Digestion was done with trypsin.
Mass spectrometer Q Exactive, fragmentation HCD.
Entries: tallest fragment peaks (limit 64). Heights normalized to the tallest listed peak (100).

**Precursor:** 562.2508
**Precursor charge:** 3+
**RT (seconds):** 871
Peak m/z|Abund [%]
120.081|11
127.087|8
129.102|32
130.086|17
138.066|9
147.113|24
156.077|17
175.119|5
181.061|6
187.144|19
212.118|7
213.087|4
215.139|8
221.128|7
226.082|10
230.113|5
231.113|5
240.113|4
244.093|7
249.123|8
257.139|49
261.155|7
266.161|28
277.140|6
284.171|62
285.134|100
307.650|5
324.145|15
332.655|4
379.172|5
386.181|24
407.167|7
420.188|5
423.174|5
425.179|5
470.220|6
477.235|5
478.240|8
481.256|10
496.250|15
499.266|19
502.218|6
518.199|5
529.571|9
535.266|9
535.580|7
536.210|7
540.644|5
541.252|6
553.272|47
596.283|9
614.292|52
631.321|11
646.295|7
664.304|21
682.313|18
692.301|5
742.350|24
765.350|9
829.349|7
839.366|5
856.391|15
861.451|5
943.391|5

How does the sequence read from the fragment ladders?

The precursor appears at m/z 562.2508 with charge 3+; its neutral mass is 1683.731 Da.

From a start of water plus a proton (19.018), the y ions read from the C-terminal end:
y1 147.113: +128.095 = K
y2 284.171: +137.058 = H
y4 496.250: +212.079 = a gap that fits D + P (order open)
y5 553.272: +57.022 = G
y6 682.313: +129.041 = E
y7 829.349: +147.036 = M(+15.99)
y8 943.391: +114.042 = N
Beyond the last y ion, up to the whole peptide (MH+): 741.35 = an open gap

Reading the b ions from the N-terminus, with a proton (1.007) as the start:
b2 285.134: +284.127 = a gap that fits F + H (order open)
b3 386.181: +101.047 = T
b4 499.266: +113.085 = L/I
b5 614.292: +115.026 = D
b6 742.350: +128.058 = Q
b7 856.391: +114.041 = N

That gives [gap 284.127]TLDQNM(+15.99)EG[gap 212.079]HK; these steps do not settle the rest. L is written for L/I.

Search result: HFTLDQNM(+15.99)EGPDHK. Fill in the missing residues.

284.127: HF, 284.127 by calculation
212.079: PD, 212.080 by calculation
Calculated mass 1683.731 Da; observed 1683.731 Da.

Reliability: 99%
Matched peaks: 120.08 [immonium F], 129.10 [y1-H2O+], 130.09 [y1-NH3+], 147.11 [y1+], 187.14 [int TL-CO], 213.09 [int PD], 215.14 [int TL], 221.13 [int FT-CO], 231.11 [int FT-H2O], 240.11 [y4-NH3++], 244.09 [int DQ], 249.12 [int FT], 257.14 [a2+], 266.16 [y2-H2O+], 277.14 [y5++], 284.17 [y2+], 285.13 [b2+], 307.65 [b5++], 332.66 [y6-H2O++], 386.18 [b3+], 407.17 [int GPDH], 420.19 [b7-NH3++], 477.24 [int FTLD], 478.24 [y4-H2O+], 481.26 [b4-H2O+], 496.25 [y4+], 499.27 [b4+], 502.22 [b8++], 535.27 [y5-H2O+], 553.27 [y5+], 596.28 [b5-H2O+], 614.29 [b5+], 664.30 [y6-H2O+], 682.31 [y6+], 692.30 [y12-NH3++], 742.35 [b6+], 765.35 [y7-CH4SO+], 829.35 [y7+], 839.37 [b7-NH3+], 856.39 [b7+], 943.39 [y8+]